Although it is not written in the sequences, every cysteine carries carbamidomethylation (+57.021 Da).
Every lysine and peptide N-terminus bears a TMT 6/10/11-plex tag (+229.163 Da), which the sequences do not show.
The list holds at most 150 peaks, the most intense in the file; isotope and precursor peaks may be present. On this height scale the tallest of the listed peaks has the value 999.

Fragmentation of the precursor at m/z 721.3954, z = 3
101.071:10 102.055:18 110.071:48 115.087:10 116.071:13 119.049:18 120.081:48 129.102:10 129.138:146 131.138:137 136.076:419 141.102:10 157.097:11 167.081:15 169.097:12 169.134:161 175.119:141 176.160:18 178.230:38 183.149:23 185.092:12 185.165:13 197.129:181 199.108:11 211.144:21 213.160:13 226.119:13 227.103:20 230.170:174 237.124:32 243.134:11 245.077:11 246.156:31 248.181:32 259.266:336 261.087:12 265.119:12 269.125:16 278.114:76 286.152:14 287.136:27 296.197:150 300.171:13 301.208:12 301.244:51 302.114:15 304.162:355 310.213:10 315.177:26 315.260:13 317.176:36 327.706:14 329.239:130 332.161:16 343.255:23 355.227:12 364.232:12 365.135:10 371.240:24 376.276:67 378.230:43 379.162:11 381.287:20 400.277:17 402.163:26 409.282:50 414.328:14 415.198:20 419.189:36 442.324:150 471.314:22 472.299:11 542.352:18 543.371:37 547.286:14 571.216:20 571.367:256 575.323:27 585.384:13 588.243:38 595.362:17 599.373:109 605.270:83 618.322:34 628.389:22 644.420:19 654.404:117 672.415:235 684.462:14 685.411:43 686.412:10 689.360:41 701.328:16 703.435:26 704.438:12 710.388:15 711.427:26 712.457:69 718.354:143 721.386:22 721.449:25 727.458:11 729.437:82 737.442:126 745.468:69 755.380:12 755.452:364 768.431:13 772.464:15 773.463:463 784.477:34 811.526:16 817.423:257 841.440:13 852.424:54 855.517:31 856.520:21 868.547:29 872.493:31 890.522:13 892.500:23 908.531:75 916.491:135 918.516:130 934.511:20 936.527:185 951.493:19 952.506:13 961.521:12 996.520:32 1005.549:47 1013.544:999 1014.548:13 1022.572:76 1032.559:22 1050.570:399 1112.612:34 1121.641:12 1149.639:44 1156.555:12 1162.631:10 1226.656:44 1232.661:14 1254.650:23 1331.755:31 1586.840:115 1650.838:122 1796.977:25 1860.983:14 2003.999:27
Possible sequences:
- VLETTYNVPVVLWDER (confidence 99%)
Elemental formula: C97[13C]4H157N22[15N]O29
Monoisotopic mass: 2161.1622 Da
Matched intensity: 72%
Backbone bonds with an ion: 15 of 15
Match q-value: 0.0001
From protein: Putative pre-16S rRNA nuclease (yrrK, O34634)
Taxon: Bacillus subtilis
Stretches of unproven order: none
Peak labels: 102.055 [imm E], 129.138 [tag reporter], 131.138 [tag reporter], 136.076 [imm Y], 169.134 [internal VP-CO], 175.119 [y1], 185.165 [internal VL-CO], 197.129 [internal VP], 213.160 [internal VL], 230.170 [whole tag], 237.124 [internal TY-CO], 243.134 [internal LE], 245.077 [internal DE], 265.119 [internal TY], 278.114 [internal YN], 286.152 [y2-H2O], 287.136 [y2-NH3], 296.197 [internal VPV], 300.171 [internal LW], 301.244 [a1], 302.114 [internal WD], 304.162 [y2], 329.239 [b1], 379.162 [internal TYN], 402.163 [y3-NH3], 409.282 [internal PVVL], 414.328 [a2], 415.198 [internal LWD], 419.189 [y3], 442.324 [b2], 543.371 [a3], 571.367 [b3], 588.243 [y4-NH3], 595.362 [internal PVVLW], 605.270 [y4], 644.420 [a4], 654.404 [b4-H2O], 672.415 [b4], 701.328 [y5-NH3], 710.388 [internal PVVLWD], 718.354 [y5], 745.468 [a5], 755.452 [b5-H2O], 773.463 [b5], 817.423 [y6], 852.424 [y14-NH3^2+], 908.531 [a6], 916.491 [y7], 918.516 [b6-H2O], 936.527 [b6], 996.520 [y8-NH3], 1013.544 [y8], 1014.548 [y8 isotope], 1022.572 [a7], 1032.559 [b7-H2O], 1050.570 [b7], 1112.612 [y9], 1121.641 [a8], 1149.639 [b8], 1226.656 [y10]

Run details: Species sampled: Bacillus subtilis PY79. Experimental condition: strain: PY79; material: mature spores; extract: high pH reversed-phase peptide fraction; fraction: 4. The peptides result from digestion with trypsin. Instrument: Orbitrap Fusion.